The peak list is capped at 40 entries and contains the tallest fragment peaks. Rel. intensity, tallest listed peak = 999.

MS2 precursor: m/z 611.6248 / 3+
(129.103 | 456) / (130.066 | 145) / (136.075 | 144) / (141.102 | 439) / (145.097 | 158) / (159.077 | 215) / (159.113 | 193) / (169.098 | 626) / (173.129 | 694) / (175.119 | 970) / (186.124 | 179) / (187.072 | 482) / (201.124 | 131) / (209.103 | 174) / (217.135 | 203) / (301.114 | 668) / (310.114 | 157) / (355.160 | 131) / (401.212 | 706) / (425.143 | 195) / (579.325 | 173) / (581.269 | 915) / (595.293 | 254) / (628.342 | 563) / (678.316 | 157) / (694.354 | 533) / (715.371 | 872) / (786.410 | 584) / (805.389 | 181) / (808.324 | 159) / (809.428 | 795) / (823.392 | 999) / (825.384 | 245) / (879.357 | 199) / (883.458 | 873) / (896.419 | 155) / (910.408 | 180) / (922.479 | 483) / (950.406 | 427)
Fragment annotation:
y1	175.119
y5	628.342
y6	715.371
y7	786.410
y8	883.458
b7	808.324
b8	879.357
b9	950.406
imm(Y)	136.075
Best match: GSDHYFTAAPASPENLR, very likely
Modified residues: none
Molecular formula: C80H117N23O27
Calculated mass: 1831.8489 Da
Intensity explained: 30%
Cleavages seen: 7 of 16
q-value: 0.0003
Precursor neutral mass: 1831.853 Da

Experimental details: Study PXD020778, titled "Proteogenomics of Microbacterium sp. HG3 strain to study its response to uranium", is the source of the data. Organism(s): Microbacterium sp. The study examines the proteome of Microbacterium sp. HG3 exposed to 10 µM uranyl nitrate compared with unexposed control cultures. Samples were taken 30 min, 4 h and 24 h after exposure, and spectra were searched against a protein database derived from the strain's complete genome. Recorded for this sample: strain: HG3. Proteolysis: trypsin. The experiment used Q Exactive HF as its mass spectrometer.